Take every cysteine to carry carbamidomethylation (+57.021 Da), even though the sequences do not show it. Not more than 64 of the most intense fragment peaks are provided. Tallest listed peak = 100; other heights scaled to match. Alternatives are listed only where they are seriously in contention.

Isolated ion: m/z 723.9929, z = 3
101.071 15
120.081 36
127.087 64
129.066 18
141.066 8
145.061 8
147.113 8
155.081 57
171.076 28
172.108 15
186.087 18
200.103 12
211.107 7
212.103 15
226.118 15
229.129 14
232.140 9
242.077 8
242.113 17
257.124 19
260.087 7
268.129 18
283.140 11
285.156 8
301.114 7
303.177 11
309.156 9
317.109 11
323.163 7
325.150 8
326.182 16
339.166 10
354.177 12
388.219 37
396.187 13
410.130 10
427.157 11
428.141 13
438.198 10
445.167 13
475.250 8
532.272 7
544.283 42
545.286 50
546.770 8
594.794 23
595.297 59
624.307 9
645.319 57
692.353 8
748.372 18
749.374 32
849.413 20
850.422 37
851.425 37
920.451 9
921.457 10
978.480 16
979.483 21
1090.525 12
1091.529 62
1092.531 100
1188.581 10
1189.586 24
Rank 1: GSDGQP[Oxidation]GPP[Oxidation]GPP[Oxidation]GTAGFP[Oxidation]GSP[Oxidation]GAK
Confidence: very weak, 30%
Also possible: anything else (moderate, 70%)
Interpreted peaks: y1 (147.113) | y4 (388.219) | y5 (475.250) | y6 (532.272) | y7 (645.319) | y7 2+ (323.163) | y9 (849.413) | y10 (920.451) | b2 (145.061) | b3 (260.087) | b4 (317.109) | b5 (445.167) | b3-H2O (242.077) | b5-H2O (427.157) | b5-NH3 (428.141) | immonium Q (101.071) | immonium F (120.081) | y10 iso1 (921.457)

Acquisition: The study's record names Homo sapiens and Mus musculus. The sample: strain: HEp3; material: tumor xenograft; health: head and neck squamous cell carcinoma; tumor state: proliferative; extract: decellularized ECM-enriched insoluble fraction. Enzyme used for proteolysis: trypsin. Run on LTQ Orbitrap Velos.